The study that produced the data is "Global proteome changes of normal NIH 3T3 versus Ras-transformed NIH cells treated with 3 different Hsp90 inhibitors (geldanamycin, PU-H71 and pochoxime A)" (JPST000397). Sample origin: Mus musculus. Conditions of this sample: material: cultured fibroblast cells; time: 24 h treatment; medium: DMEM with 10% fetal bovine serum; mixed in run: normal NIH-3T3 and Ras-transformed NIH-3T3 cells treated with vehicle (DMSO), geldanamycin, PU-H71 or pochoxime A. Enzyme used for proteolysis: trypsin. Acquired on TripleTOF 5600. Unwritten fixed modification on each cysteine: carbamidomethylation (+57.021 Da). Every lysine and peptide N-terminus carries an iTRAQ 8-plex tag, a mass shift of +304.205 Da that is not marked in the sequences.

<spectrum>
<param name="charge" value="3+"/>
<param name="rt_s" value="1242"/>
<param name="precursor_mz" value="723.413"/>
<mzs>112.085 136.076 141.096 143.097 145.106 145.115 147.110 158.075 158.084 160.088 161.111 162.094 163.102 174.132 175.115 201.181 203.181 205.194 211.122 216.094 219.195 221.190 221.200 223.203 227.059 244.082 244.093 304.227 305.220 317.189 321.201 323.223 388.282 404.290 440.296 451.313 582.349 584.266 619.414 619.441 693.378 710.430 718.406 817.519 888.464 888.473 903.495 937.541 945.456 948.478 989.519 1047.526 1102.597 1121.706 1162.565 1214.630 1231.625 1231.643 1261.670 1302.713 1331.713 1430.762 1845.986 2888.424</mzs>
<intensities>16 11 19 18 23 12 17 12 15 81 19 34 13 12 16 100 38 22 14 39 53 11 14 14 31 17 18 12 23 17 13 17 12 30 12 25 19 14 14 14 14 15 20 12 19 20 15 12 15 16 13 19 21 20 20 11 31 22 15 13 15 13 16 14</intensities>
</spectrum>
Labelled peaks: R-NH3 immonium (112.085); y_3 2+ (160.088); y_1 (175.115); y_9 (948.478); y_10 (1047.526); b_5 (1121.706); y_11 (1162.565)
Peptide call: VAKVDVTEQTGLSGR (prob. 0.90)
Modifications: only the fixed ones; Chemical formula: C79[13C]14H162N26[15N]2O30; Monoisotopic mass: 2167.2422 Da; Share of listed intensity explained: 14%; Bond coverage: 5 of 14; From protein: Thioredoxin-related transmembrane protein 1 (Tmx1, Q8VBT0); Position in protein: 80-94; Species: Mus musculus; Observed mass: 2167.217 Da